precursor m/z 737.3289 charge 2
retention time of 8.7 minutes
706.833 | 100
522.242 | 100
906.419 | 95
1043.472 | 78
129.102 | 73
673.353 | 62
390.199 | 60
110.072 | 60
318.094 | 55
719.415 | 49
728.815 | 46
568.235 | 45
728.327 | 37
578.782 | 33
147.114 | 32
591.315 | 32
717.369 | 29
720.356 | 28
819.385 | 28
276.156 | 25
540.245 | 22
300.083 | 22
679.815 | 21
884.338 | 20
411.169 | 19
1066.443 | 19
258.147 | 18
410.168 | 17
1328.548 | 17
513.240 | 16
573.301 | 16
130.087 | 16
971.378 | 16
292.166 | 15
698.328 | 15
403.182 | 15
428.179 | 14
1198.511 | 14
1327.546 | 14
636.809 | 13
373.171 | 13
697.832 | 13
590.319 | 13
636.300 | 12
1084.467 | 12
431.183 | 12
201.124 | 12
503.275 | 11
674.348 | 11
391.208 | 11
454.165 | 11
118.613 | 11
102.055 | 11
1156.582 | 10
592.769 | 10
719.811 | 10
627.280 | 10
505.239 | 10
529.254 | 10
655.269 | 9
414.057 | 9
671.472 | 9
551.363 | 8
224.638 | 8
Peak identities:
y1	147.114
y2	276.156
y3	390.199
y4	503.275
y5	590.319
y7	819.385
y8	906.419
y9	1043.472
y9++	522.242
y10	1156.582
y10++	578.782
y11++	636.300
y12++	679.815
b3	318.094
b4	431.183
b5	568.235
b6	655.269
b8	884.338
b9	971.378
b10	1084.467
b11	1198.511
b12	1327.546
y1-H2O	129.102
y1-NH3	130.087
y2-H2O	258.147
y3-NH3	373.171
y9-H2O++	513.240
b3-H2O	300.083
b10-H2O	1066.443
a4	403.182
a5	540.245
a6	627.280
p-H2O++	728.327
p-NH3++	728.815
internal SI	201.124
immonium E	102.055
immonium H	110.072
b12 M+1	1328.548
Call: DSDIHSNDSINEK 0.99
Share of listed intensity explained: 68% | Bond coverage: 11 of 12 | From protein: Intermediate filament protein:ATP/GTP-binding site motif A (P-loop):AAA ATPase (MMP0676, Q6LZF3)

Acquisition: The study's record names Nitratidesulfovibrio vulgaris str. Hildenborough and Methanococcus maripaludis S2. The sample: treatment: monoculture; material: whole cells; medium: CCMA medium, anaerobic, 37 °C; time: stationary phase. For digestion, trypsin was used. Fragmentation: HCD; instrument: Orbitrap Exploris 480.